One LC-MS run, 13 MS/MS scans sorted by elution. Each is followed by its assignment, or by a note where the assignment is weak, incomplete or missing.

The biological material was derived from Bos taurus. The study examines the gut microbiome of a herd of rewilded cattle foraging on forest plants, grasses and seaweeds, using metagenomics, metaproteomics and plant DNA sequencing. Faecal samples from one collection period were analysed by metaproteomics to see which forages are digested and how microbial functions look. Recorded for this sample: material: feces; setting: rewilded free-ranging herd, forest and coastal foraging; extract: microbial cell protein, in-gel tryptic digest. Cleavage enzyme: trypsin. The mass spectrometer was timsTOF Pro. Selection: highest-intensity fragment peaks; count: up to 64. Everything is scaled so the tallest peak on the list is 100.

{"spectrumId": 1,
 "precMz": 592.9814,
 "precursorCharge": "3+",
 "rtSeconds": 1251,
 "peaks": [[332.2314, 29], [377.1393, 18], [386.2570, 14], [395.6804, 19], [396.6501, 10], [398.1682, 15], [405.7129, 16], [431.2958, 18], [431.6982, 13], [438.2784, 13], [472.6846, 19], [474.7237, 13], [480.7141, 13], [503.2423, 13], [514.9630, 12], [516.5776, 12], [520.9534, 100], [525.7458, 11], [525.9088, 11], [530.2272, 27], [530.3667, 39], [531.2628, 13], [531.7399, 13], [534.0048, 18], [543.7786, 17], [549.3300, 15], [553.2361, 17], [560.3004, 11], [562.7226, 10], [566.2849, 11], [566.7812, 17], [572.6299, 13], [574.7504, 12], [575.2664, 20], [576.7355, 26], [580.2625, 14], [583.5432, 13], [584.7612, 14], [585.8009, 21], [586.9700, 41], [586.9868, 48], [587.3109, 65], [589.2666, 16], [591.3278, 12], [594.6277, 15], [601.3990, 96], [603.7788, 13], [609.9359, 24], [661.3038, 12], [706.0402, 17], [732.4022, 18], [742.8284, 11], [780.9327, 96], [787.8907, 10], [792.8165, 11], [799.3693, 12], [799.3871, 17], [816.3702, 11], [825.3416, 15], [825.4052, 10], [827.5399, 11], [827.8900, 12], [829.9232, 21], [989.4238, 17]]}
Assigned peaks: 332.2314 [y(2) +K(cam)K] | 431.2958 [y(3) +V] | 530.3667 [y(4) +V] | 601.3990 [y(5) +A] | 386.2570 [y(7)^2 +AV] | 549.3300 [y(9)^2 +YY] | 732.4022 [y(12)^2 +QTH] | 780.9327 [y(13)^2 +P] | 520.9534 [y(13)^3] | 825.3416 [b(7)-18] | 530.2272 [b(9)-18^2] | 580.2625 [b(10)-17^2] | 586.9700 [parent-18^3] | 587.3109 [parent-17^3] | 398.1682 [int. YYA]
Peptide: ESPQTHYYAVAVVK(cam)K
How sure: likely
Could also be: ESPQTHYYAVAVVKK(cam) (unlikely)
The fragments leave the site open.

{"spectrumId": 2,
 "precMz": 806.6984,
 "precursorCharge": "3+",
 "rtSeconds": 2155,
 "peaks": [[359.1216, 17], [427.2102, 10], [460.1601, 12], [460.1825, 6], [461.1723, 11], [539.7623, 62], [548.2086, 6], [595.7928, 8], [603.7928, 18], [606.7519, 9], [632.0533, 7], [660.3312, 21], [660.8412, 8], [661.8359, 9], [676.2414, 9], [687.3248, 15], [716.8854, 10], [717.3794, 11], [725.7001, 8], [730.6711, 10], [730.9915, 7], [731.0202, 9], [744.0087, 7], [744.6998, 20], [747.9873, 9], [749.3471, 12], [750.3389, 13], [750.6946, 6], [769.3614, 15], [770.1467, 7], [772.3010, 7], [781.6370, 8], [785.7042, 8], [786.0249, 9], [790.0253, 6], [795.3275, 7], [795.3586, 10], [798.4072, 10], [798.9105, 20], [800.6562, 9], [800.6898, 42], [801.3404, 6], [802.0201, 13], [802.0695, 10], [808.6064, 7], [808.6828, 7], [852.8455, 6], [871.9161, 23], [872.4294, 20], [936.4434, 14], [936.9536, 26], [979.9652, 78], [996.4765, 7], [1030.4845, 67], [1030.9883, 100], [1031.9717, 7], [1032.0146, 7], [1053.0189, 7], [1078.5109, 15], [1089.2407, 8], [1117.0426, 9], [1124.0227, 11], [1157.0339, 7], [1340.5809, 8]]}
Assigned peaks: 1078.5109 [y(9)] | 539.7623 [y(9)^2] | 603.7928 [y(10)^2 +Q] | 660.3312 [y(11)^2 +I] | 716.8854 [y(12)^2 +L] | 798.4072 [y(13)^2 +Y] | 871.9161 [y(14)^2 +M(ox)] | 936.4434 [y(15)^2 +E] | 979.9652 [y(16)^2 +S] | 1030.4845 [y(17)^2 +T] | 749.3471 [y(19)^3 +GE] | 359.1216 [b(4)] | 460.1601 [b(5) +T] | 676.2414 [b(7) +SE] | 1340.5809 [b(12)] | 800.6898 [parent-18^3] | 936.9536 [y(15)^2+i] | 1030.9883 [y(17)^2+i]
Peptide: N(deam)GGETSEM(ox)YLIQPEDSSKPYR
How sure: probable
Formula: C102H156N26O40S
Intensity explained: 56%
Residues the ladder does not order: N1-G2, G3-E4, P13-R21

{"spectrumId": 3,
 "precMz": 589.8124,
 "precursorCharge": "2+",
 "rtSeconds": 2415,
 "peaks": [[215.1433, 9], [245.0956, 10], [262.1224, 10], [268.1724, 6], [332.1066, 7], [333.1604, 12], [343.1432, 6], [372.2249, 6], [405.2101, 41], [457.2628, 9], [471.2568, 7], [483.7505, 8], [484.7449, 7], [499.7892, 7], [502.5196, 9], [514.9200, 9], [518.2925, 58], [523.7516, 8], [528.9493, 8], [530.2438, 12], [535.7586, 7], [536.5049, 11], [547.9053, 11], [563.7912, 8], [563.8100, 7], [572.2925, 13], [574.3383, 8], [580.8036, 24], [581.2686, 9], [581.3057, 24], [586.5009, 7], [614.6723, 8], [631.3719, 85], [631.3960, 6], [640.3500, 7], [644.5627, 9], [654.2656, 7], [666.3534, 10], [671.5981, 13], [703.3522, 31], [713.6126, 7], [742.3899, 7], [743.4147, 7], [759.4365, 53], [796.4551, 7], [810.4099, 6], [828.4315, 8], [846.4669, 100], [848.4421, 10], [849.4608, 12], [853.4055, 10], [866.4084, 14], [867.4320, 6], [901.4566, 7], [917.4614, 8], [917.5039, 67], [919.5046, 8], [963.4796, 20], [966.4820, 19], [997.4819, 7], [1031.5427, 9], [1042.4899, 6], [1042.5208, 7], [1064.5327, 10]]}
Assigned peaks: 405.2101 [y(3) +TQ(deam)R] | 518.2925 [y(4) +I] | 631.3719 [y(5) +L] | 759.4365 [y(6) +Q] | 846.4669 [y(7) +S] | 917.5039 [y(8) +A] | 1031.5427 [y(9) +N] | 262.1224 [b(2) +FN] | 333.1604 [b(3) +A] | 245.0956 [b(2)-17] | 530.2438 [b(5)-18] | 580.8036 [parent-18^2] | 581.3057 [parent-17^2] | 457.2628 [int. LITQ(deam)]
Peptide: FNASQLITQ(deam)R
How sure: confident
Formula: C51H83N15O17
Intensity explained: 53%
Residues the ladder does not order: T8-R10

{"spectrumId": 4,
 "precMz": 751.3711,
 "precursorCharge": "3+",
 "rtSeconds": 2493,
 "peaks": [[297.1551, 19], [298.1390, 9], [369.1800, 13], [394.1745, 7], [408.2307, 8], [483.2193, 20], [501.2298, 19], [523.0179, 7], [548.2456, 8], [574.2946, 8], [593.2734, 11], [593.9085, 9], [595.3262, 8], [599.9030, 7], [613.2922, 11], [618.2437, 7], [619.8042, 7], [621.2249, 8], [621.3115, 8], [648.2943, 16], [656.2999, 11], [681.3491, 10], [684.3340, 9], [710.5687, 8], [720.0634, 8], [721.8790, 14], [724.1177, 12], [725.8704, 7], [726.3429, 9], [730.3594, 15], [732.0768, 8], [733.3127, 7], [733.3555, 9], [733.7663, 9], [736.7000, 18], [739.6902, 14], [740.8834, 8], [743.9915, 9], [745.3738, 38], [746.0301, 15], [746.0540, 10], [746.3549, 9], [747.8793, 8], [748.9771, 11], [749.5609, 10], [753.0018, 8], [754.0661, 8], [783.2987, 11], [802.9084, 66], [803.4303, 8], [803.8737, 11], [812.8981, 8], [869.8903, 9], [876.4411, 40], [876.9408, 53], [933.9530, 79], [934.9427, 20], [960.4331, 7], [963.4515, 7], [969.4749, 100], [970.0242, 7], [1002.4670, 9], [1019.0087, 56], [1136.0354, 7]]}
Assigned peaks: no ion series assigned
Peptide: none found

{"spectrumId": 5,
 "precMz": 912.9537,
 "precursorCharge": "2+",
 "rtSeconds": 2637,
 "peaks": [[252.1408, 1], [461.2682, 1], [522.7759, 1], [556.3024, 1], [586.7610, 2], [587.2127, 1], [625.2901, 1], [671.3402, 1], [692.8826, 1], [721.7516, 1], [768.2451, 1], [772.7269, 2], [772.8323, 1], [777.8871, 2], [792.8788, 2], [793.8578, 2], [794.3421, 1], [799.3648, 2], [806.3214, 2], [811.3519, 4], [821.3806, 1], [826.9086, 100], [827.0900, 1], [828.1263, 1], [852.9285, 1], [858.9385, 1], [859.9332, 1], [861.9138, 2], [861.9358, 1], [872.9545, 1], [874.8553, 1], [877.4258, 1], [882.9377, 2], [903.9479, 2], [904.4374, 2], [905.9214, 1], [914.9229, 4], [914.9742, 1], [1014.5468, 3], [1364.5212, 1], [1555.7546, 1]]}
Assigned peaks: 1014.5468 [y(9)] | 1555.7546 [y(14)] | 826.9086 [y(15)^2 +P] | 877.4258 [y(16)^2 +T] | 625.2901 [b(6)] | 811.3519 [b(8) +DA] | 903.9479 [parent-18^2] | 904.4374 [parent-17^2]
Peptide: ATPPEEDAPSVDITNIR
How sure: unlikely

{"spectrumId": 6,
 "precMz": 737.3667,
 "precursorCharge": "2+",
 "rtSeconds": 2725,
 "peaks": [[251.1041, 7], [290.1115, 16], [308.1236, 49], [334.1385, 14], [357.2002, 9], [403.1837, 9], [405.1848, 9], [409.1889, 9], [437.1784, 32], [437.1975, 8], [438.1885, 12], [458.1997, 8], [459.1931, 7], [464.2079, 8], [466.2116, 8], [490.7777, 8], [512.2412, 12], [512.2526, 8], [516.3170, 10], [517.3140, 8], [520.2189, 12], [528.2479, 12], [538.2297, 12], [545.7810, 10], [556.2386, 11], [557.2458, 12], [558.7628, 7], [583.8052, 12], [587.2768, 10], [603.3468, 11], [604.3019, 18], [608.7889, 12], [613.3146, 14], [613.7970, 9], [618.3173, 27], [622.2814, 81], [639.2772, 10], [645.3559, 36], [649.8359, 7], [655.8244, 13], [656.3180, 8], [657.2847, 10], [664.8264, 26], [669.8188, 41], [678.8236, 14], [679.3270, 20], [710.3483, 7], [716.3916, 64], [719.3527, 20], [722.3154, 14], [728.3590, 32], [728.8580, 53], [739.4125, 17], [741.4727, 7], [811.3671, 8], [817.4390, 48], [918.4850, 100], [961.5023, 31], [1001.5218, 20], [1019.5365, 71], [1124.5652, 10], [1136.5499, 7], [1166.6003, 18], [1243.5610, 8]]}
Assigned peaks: 516.3170 [y(4)] | 645.3559 [y(5) +E] | 716.3916 [y(6) +A] | 817.4390 [y(7) +T] | 918.4850 [y(8) +T] | 1019.5365 [y(9) +T] | 1166.6003 [y(10) +F] | 583.8052 [y(10)^2] | 308.1236 [b(3) +GYS] | 556.2386 [b(5) +FT] | 657.2847 [b(6) +T] | 1243.5610 [b(11)] | 622.2814 [b(11)^2] | 678.8236 [b(12)^2 +I] | 1001.5218 [y(9)-18] | 618.3173 [y(11)-18^2] | 290.1115 [b(3)-18] | 437.1784 [b(4)-18] | 538.2297 [b(5)-18] | 639.2772 [b(6)-18] | 811.3671 [b(8)-18] | 669.8188 [b(12)-18^2] | 528.2479 [a(5)] | 728.3590 [parent-18^2] | 251.1041 [int. YS] | 403.1837 [int. TTAE] | 679.3270 [b(12)^2+i] | 728.8580 [parent-18^2+i]
Peptide: GYSFTTTAEREIV
How sure: confident
Formula: C65H100N16O23
Intensity explained: 67%
Residues the ladder does not order: G1-S3, R10-E11

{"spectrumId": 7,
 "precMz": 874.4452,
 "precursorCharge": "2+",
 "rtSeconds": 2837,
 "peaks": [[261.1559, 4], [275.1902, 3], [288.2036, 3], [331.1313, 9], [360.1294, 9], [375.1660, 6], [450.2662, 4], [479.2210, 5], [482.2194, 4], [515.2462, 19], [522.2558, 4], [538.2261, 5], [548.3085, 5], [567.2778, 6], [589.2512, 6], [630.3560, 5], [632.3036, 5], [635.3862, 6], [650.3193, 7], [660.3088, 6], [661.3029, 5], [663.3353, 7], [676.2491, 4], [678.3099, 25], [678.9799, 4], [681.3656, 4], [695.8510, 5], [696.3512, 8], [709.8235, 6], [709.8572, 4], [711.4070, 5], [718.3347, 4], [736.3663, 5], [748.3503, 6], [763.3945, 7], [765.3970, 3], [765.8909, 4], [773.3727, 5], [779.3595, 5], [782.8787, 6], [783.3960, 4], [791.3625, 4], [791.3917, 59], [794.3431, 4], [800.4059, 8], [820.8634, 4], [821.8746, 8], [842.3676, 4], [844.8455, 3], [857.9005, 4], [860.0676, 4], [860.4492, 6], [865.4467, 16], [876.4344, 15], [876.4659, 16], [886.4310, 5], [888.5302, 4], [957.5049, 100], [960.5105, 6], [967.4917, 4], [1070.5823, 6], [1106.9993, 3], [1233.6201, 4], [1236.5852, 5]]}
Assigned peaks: 288.2036 [y(2) +LR] | 630.3560 [y(5) +QDV] | 860.4492 [y(7) +TQ(deam)] | 957.5049 [y(8) +P] | 1070.5823 [y(9) +I] | 515.2462 [b(5)] | 678.3099 [b(6) +Y] | 791.3917 [b(7) +I] | 650.3193 [a(6)] | 763.3945 [a(7)] | 865.4467 [parent-18^2]
Peptide: IAQSDYIPTQ(deam)QDVLR
How sure: likely

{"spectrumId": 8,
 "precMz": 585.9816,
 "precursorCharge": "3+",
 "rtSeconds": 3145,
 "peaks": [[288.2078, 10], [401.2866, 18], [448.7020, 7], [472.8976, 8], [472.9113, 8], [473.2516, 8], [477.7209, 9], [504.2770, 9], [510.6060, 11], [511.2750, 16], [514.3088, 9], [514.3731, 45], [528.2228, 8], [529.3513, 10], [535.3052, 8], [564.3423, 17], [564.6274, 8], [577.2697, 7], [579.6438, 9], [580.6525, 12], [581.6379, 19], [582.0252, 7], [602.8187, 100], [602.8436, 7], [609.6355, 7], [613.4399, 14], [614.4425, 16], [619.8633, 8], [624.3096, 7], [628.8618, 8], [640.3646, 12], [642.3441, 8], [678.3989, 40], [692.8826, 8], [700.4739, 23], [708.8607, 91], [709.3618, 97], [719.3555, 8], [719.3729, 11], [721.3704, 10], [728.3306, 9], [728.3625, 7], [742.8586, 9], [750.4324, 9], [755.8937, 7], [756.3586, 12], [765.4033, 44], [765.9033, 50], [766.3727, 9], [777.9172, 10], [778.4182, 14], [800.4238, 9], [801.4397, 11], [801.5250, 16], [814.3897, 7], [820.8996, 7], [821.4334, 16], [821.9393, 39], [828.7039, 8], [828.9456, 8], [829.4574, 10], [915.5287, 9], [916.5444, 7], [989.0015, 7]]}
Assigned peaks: 288.2078 [y(2) +LR] | 401.2866 [y(3) +I] | 514.3731 [y(4) +L] | 613.4399 [y(5) +V] | 700.4739 [y(6) +S] | 801.5250 [y(7) +T] | 514.3088 [y(9)^2 +PE] | 640.3646 [y(11)^2 +HD] | 777.9172 [y(13)^2 +FQ] | 821.4334 [y(14)^2 +S] | 728.3306 [b(6)] | 477.7209 [b(8)^2 +PE] | 579.6438 [parent-18^3] | 614.4425 [y(5)+i] | 778.4182 [y(13)^2+i] | 821.9393 [y(14)^2+i]
Peptide: LSFQHDPETSVLILR picked at isotope +1
How sure: possible
Could also be: LSFQ(deam)HDPETSVLILR (possible)
A deamidated peptide is hard to tell from a heavier isotope of the unmodified one.

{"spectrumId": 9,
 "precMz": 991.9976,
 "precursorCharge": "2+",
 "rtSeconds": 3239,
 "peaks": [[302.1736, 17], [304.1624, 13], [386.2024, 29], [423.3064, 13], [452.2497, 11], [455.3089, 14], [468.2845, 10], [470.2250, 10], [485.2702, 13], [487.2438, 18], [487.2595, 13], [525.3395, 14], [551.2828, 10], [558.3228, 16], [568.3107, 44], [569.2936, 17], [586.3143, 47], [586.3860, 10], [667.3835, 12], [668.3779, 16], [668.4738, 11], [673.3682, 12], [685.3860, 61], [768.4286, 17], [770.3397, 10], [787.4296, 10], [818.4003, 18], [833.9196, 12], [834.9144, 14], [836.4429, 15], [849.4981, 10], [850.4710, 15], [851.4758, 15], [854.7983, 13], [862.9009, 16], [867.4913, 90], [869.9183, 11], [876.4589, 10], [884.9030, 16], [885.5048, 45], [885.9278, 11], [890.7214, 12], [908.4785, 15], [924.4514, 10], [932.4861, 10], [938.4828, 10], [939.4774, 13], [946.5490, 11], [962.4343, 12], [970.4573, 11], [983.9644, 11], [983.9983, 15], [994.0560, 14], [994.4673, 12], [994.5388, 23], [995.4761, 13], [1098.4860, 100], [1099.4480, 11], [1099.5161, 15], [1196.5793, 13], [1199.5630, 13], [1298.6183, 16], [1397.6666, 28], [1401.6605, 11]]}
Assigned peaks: 304.1624 [y(2) +Q(deam)R] | 1098.4860 [y(9)] | 1298.6183 [y(11) +TV] | 1397.6666 [y(12) +V] | 302.1736 [b(3) +TVT] | 487.2438 [b(5) +NA] | 586.3143 [b(6) +V] | 685.3860 [b(7) +V] | 885.5048 [b(9) +TV] | 470.2250 [b(5)-17] | 568.3107 [b(6)-18] | 569.2936 [b(6)-17] | 667.3835 [b(7)-18] | 768.4286 [b(8)-18] | 867.4913 [b(9)-18] | 558.3228 [a(6)] | 386.2024 [int. VTNA]
Peptide: TVTNAVVTVPAYFNDSQ(deam)R
How sure: possible
Could also be: TVTNAVVTVPAYFN(deam)DSQR (unlikely)
The fragments leave the site open.

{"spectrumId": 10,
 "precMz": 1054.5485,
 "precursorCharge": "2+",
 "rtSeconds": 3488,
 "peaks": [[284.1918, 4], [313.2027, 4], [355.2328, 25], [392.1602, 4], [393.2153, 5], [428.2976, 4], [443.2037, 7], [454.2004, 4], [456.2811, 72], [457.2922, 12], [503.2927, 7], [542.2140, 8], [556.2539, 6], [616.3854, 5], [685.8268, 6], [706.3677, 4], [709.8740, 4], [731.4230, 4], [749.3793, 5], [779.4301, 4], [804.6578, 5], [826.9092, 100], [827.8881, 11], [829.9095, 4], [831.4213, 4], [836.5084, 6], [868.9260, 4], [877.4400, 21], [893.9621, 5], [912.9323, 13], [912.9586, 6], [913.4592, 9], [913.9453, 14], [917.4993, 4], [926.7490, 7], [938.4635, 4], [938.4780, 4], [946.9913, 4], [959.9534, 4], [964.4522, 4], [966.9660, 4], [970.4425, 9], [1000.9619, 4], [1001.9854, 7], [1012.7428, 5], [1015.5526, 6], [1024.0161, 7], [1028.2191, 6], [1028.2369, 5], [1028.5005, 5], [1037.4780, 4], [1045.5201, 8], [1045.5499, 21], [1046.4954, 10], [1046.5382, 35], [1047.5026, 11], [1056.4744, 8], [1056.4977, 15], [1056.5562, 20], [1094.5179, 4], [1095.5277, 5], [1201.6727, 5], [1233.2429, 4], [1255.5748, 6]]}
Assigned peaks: 503.2927 [y(4)] | 616.3854 [y(5) +I] | 917.4993 [y(8) +SVD] | 826.9092 [y(15)^2] | 877.4400 [y(16)^2 +T] | 912.9586 [y(17)^2 +A] | 284.1918 [b(2) +(cam)-IL] | 355.2328 [b(3) +A] | 456.2811 [b(4) +T] | 779.4301 [b(7) +PPE] | 1094.5179 [b(10) +EDA] | 868.9260 [y(16)-17^2] | 1045.5499 [parent-18^2] | 913.4592 [y(17)^2+i] | 1095.5277 [b(10)+i]
Peptide: (cam)-ILATPPEEDAPSVDITNIR
How sure: possible

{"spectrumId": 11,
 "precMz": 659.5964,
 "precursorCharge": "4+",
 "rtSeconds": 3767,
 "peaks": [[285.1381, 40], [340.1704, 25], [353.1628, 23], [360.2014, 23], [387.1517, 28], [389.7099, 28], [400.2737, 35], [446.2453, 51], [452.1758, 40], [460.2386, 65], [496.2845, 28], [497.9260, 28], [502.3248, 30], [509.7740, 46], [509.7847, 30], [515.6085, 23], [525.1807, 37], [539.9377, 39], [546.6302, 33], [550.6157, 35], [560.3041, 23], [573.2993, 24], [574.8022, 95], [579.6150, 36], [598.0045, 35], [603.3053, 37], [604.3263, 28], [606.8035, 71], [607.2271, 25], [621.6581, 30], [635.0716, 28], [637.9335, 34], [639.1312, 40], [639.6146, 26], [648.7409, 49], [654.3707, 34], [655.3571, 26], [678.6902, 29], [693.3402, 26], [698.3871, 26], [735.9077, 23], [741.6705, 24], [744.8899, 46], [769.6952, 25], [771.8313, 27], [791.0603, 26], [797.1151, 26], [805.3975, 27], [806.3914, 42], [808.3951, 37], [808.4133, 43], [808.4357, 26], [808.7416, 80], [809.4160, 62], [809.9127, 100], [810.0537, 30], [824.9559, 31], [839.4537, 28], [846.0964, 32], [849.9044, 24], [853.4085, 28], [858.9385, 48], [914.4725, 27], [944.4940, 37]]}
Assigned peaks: no ion series assigned
Peptide: no peptide assigned

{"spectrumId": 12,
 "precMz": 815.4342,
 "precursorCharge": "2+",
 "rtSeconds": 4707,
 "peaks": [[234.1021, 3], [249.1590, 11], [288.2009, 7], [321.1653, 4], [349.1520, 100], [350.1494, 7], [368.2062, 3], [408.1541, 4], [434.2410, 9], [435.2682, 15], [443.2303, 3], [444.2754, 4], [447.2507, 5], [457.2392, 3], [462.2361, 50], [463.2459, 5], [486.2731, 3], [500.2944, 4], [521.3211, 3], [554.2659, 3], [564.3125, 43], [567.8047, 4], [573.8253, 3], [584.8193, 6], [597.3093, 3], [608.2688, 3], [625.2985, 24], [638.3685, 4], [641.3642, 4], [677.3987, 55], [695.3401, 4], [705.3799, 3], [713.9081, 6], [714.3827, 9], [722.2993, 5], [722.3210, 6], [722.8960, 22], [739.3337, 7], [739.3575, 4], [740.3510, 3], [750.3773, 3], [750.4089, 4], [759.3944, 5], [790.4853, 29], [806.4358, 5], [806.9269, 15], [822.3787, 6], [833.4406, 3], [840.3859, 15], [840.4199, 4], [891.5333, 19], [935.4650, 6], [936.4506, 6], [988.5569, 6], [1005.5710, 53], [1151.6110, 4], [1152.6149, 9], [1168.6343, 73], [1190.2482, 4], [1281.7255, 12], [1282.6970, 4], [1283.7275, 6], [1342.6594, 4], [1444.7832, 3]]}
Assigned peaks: 288.2009 [y(2) +IR] | 435.2682 [y(3) +F] | 564.3125 [y(4) +E] | 677.3987 [y(5) +I] | 790.4853 [y(6) +L] | 891.5333 [y(7) +T] | 1005.5710 [y(8) +N] | 1168.6343 [y(9) +Y] | 584.8193 [y(9)^2] | 1281.7255 [y(10) +I] | 641.3642 [y(10)^2] | 1444.7832 [y(11) +Y] | 722.8960 [y(11)^2] | 349.1520 [b(3) +(cam)-GAY] | 462.2361 [b(4) +I] | 625.2985 [b(5) +Y] | 739.3337 [b(6) +N] | 840.3859 [b(7) +T] | 1342.6594 [b(11)] | 988.5569 [y(8)-17] | 1151.6110 [y(9)-17] | 714.3827 [y(11)-17^2] | 722.3210 [b(6)-17] | 822.3787 [b(7)-18] | 935.4650 [b(8)-18] | 936.4506 [b(8)-17] | 434.2410 [a(4)] | 806.4358 [parent-18^2] | 806.9269 [parent-17^2]
Peptide: (cam)-GAYIYNTLIEFIR
How sure: likely

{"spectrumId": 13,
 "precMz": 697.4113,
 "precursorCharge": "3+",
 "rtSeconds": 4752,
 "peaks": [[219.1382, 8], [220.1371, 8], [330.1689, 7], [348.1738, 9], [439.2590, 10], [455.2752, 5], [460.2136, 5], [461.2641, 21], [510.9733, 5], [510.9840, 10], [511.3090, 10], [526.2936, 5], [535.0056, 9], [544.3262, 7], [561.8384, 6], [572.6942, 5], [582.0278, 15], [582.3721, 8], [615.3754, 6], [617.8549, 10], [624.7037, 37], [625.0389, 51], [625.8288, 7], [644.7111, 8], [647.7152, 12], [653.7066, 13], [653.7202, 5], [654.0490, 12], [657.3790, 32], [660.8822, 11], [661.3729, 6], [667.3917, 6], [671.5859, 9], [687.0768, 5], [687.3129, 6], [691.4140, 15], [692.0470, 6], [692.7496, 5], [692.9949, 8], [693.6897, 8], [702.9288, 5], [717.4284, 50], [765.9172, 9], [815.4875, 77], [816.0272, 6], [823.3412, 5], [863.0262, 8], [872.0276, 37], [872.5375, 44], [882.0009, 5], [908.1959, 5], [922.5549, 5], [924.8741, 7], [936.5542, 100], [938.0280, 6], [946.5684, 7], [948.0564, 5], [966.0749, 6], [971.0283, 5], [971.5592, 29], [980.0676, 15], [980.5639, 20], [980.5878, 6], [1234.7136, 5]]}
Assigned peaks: 219.1382 [y(2) +SL] | 348.1738 [y(3) +E] | 461.2641 [y(4) +L] | 657.3790 [y(6) +PV] | 660.8822 [b(12)^2] | 717.4284 [b(13)^2 +L] | 815.4875 [b(15)^2 +PV] | 872.0276 [b(16)^2 +L] | 936.5542 [b(17)^2 +E] | 980.0676 [b(18)^2 +S] | 330.1689 [y(3)-18] | 922.5549 [y(9)-18] | 863.0262 [b(16)-18^2] | 971.5592 [b(18)-17^2] | 691.4140 [parent-18^3] | 455.2752 [int. LRQG] | 980.5639 [b(18)^2+i]
Peptide: AKPVLEDLRQGLLPVLESL
How sure: probable
Formula: C95H164N24O28
Intensity explained: 50%
Residues the ladder does not order: A1-L12, P14-V15